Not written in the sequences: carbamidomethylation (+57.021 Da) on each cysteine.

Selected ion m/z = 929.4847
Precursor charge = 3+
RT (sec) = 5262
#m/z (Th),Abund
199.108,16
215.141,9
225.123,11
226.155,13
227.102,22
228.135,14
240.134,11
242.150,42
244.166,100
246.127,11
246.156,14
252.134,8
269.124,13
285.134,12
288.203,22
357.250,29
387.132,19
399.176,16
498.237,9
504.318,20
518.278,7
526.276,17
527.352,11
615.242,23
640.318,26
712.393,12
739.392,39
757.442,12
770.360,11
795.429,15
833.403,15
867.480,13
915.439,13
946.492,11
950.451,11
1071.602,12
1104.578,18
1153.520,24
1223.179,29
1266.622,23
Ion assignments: PE-CO internal (199.108), LT internal (215.141), b2-NH3 (225.123), y2-H2O (226.155), PE internal (227.102), b2 (242.150), y2 (244.166), FH internal (285.134), y3 (357.250), PEC internal (387.132), FHN internal (399.176), b4 (526.276), y5 (527.352), PECLD internal (615.242), b5 (640.318), b6 (739.392), y7 (757.442), b7 (867.480), b15 2+ (915.439), b16-NH3 2+ (950.451), y10 (1071.602)
Sequence: IQFHNVKPECLDAYNSLTEAVLPK
Reliability: fairly confident, 90%
Modified residues: only the fixed ones
Formula: C125H196N32O38S
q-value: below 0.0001
Protein match: NIPSNAP domain-containing protein (NIPSNAP1, A0ABI7ZCK1)
Location: 120-143
Organism: Felis catus
Observed mass: 2785.432 Da

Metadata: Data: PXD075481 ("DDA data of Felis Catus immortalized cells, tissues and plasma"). The sample originates from Felis catus. Resource study building a PeptideAtlas of the domestic cat proteome from immortalized feline cell lines, several tissues and serum using DDA proteomics. Tissues come from a single healthy cat, acquired as technical replicate runs; the aim is identification coverage, not comparison between groups. Tissue homogenized in 8 M urea, reduced (TCEP), alkylated (iodoacetamide), trypsin digested, C18 cleaned; nanoLC DDA on Q Exactive HF, mostly 4 h gradients, three replicate runs per tissue. Sample details: material: brain tissue; health: healthy. The digesting enzyme was trypsin. Spectra were recorded on Q Exactive HF using HCD fragmentation.